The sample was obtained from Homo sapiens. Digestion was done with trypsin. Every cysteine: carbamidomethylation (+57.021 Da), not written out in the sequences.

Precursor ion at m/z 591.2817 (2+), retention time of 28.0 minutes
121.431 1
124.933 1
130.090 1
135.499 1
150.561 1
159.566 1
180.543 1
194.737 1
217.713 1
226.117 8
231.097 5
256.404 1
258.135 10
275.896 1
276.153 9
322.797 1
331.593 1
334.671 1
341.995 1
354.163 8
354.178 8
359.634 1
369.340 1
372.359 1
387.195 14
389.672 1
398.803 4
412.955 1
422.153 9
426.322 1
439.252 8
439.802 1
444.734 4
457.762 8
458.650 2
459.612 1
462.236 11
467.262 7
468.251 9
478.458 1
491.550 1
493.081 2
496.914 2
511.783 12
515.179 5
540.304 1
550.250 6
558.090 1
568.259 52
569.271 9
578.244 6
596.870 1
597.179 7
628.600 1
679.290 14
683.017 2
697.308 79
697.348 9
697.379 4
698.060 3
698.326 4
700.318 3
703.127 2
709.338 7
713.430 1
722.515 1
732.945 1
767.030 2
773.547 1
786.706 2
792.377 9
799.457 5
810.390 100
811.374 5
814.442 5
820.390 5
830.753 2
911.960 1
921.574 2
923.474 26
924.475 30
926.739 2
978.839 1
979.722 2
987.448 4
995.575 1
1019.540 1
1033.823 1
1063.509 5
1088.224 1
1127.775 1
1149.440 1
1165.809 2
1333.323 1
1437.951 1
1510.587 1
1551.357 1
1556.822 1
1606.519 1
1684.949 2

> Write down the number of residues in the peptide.
A total of 9 residues.

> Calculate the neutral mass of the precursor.
Taking the proton mass 1.00728 off the m/z and then multiplying by 2 gives 1180.549 Da.

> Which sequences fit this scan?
{"EELLEYEEK": 0.99}

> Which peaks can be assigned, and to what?
y2 276.15; y4 568.26; y5 697.31; y6 810.39; y7 923.47; y7^2 462.24; y3-H2O 387.20; y4-H2O 550.25; y5-H2O 679.29; y6-H2O 792.38; b3-H2O 354.16; a2 231.10; internal EYE 422.15; y7 iso1 924.48

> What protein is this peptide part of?
Ubiquitin carboxyl-terminal hydrolase 5 (USP5, P45974), residues 500 to 508.

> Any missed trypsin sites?
Zero.